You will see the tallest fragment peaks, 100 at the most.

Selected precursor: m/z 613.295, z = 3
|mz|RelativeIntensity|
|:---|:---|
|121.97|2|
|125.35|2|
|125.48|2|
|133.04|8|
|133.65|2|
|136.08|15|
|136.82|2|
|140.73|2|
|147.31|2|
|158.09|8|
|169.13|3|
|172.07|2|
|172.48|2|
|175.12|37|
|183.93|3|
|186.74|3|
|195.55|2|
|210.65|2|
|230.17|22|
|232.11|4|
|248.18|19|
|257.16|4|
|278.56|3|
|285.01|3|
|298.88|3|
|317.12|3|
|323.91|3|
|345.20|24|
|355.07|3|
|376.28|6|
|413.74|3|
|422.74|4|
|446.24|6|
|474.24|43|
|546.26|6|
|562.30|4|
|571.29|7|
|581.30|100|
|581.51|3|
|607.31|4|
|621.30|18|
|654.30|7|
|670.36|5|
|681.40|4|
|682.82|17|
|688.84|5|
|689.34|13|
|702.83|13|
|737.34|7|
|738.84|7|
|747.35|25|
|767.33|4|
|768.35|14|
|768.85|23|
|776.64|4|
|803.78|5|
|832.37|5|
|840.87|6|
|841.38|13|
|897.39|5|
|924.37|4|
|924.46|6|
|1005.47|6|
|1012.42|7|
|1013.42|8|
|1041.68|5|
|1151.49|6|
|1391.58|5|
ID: (+229.16)-DEPVRDENGYC(+57.02)VR
Est. probability: 0.99
Formula: C73[13C]4H121N22[15N]O27S
Calculated monoisotopic mass: 1836.8628 Da
Bonds covered: 11 of 12
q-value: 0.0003
Precursor neutral mass: 1836.863 Da
Order not shown by the fragments: C11-V12
Peak annotations:
133.04  imm(C(cam))
136.08  imm(Y)
158.09  y1-NH3
172.07  int(NG)
175.12  y1
230.17  intact tag
257.16  y2-NH3
345.20  b1
413.74  b5++
446.24  a2
474.24  b2
571.29  b3
621.30  b9++
654.30  y5
670.36  b4
682.82  y11++
702.83  b10++
738.84  y12-NH3++
747.35  y12++
768.35  y6
897.39  y7
924.46  b6-NH3
1012.42  y8
1013.42  y8 isotope
1151.49  y9-NH3

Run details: The specimen is from Homo sapiens. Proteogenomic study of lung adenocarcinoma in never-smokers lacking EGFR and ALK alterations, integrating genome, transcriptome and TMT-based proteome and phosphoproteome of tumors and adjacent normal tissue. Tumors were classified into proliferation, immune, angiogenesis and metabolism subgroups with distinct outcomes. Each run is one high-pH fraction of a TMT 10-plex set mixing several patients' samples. Conditions of this sample: material: lung tissue; clinical group: never-smoker lung adenocarcinoma without EGFR or ALK alteration; extract: tryptic peptides, high-pH reversed-phase fraction, global proteome; fraction: 21. Proteins were subjected to digestion with trypsin. MS2 spectra: HCD, acquired on Q Exactive.